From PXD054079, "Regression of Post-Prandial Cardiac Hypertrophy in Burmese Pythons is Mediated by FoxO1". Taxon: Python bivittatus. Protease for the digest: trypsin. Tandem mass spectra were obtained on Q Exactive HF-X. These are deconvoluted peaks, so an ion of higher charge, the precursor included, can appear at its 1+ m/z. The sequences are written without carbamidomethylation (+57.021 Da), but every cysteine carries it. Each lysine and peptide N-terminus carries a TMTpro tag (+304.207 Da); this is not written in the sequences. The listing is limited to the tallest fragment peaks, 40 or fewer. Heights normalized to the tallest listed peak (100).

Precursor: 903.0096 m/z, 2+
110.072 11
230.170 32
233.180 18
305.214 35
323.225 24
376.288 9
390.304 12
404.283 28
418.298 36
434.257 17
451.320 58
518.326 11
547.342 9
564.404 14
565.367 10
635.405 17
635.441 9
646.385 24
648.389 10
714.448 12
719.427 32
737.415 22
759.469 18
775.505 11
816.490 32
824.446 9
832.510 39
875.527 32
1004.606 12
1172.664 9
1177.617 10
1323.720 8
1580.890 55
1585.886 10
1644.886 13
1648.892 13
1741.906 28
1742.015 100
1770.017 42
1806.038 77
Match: LFGDSAAGM(+15.99)AIK
ID confidence: 0.99
Calculated mass: 1804.0050 Da
Intensity explained: 25%
From protein: Hypoxia up-regulated protein 1 (HYOU1, A0A9F2RAI7)
Protein's organism: Python bivittatus
Stretches of unproven order: G3-D4, A6-M9
Peak labels: 451.320 is y_1 +K, 564.404 is y_2 +I, 635.441 is y_3 +A, 418.298 is b_1 +L, 565.367 is b_2 +F, 737.415 is b_4 +GD, 824.446 is b_5 +S, 775.505 is y_5-CH4SO, 1004.606 is y_8-CH4SO, 1323.720 is y_11-CH4SO, 1177.617 is b_10-CH4SO, 390.304 is a_1, 305.214 is whole tag